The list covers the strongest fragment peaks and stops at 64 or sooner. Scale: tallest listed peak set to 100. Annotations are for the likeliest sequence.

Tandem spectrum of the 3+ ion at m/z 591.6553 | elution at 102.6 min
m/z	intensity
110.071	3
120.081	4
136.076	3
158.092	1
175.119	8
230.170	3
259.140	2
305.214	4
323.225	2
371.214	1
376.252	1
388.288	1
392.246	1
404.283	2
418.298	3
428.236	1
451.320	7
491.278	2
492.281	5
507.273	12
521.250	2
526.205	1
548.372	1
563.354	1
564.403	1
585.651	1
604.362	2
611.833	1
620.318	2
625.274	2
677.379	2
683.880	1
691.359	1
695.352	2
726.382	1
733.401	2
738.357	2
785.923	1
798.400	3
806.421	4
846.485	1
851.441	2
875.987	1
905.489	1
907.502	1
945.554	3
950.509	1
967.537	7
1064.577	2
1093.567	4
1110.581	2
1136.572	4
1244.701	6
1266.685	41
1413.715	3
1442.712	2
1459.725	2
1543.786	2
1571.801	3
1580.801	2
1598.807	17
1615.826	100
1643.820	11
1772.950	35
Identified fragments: 175.119 (y1) | 521.250 (y5) | 620.318 (y6) | 733.401 (y7) | 846.485 (y8) | 945.554 (y9) | 1266.685 (y12) | 691.359 (y13 2+) | 392.246 (b1) | 507.273 (b2) | 677.379 (b4) | 158.092 (y1-NH3) | 259.140 (y2-NH3) | 1136.572 (y11-NH3) | 585.651 (p-H2O 3+) | 1772.950 (p) | 305.214 (cleaved tag)
Ranked matches:
1) [TMTpro]-SDIGEVILVGGMTR with a sodium ion in place of a proton (+21.982 Da); the site is not settled (fairly high, 90%)
From protein: Stress-70 protein, mitochondrial (Hspa9, P38647) | Taxon: Mus musculus | Precursor neutral mass: 1771.944 Da

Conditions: Biological source: Mus musculus. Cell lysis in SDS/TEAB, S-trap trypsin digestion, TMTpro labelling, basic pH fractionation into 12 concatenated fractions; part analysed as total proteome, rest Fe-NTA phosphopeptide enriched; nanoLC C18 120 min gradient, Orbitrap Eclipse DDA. Sample conditions: material: chondrocytes; extract: total protein (unenriched); fraction: 05. Digestion was done with trypsin.